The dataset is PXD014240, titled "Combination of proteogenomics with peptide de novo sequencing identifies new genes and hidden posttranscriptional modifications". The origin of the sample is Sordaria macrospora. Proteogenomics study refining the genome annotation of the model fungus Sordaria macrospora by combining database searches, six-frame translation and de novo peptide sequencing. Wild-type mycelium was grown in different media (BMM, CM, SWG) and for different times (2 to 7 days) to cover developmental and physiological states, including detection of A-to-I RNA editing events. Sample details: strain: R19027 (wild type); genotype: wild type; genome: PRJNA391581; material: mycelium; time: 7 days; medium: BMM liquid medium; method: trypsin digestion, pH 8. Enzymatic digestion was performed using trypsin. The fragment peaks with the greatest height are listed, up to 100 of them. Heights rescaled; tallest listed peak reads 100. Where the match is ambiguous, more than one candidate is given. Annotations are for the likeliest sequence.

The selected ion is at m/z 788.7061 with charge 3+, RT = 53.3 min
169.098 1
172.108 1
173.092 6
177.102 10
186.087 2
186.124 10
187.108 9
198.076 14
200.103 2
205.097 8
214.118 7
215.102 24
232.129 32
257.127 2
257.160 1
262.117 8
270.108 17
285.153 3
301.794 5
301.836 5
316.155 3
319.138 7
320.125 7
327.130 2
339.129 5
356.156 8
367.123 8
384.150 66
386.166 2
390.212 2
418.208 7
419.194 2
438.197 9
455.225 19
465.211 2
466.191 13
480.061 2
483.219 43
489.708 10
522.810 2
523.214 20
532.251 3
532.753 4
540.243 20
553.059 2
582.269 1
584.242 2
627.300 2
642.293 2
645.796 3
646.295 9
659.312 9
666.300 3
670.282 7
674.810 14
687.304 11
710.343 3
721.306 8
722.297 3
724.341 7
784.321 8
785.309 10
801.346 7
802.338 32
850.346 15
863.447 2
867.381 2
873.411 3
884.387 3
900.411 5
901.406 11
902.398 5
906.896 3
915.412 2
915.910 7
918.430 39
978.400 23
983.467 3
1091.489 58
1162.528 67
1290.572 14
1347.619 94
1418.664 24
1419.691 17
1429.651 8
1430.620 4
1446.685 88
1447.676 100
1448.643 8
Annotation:
m/z 169.098: b2-H2O
m/z 172.108: int AQ-CO
m/z 177.102: int GF-CO
m/z 186.087: int QG
m/z 187.108: b2
m/z 200.103: int AQ
m/z 205.097: int GF
m/z 214.118: y2-H2O
m/z 215.102: y2-NH3
m/z 232.129: y2
m/z 262.117: int FN
m/z 270.108: int PGD
m/z 285.153: int QGV
m/z 316.155: b3
m/z 319.138: int GFN
m/z 384.150: int PGDN
m/z 386.166: int GDNV
m/z 418.208: y4-H2O
m/z 419.194: y4-NH3
m/z 483.219: int PGDNV
m/z 489.708: b8 2+
m/z 540.243: int PGDNVG
m/z 584.242: b5
m/z 645.796: b11 2+
m/z 721.306: b6
m/z 850.346: b7
m/z 900.411: y9-H2O
m/z 901.406: y9-NH3
m/z 906.896: b17-NH3 2+
m/z 915.412: b17 2+
m/z 918.430: y9
m/z 978.400: b8
m/z 1091.489: b9
m/z 1162.528: b10
m/z 1290.572: b11
m/z 1347.619: b12
m/z 1429.651: b13-NH3
m/z 1446.685: b13
m/z 1447.676: b13 M+1
Shortlist:
* SVEMHHEQLAQGVPGDNVGFNV: 0.99
Mods: none
Monoisotopic mass: 2363.0964 Da
Mass error: +0.0 ppm
Explained intensity: 70%
Bonds covered: 13 of 21
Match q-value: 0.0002
Taxon: Sordaria macrospora
Peptide ends: one end was not made by the enzyme
Order not shown by the fragments: S1-V2, M4-H5, P14-N17, V18-F20, N21-V22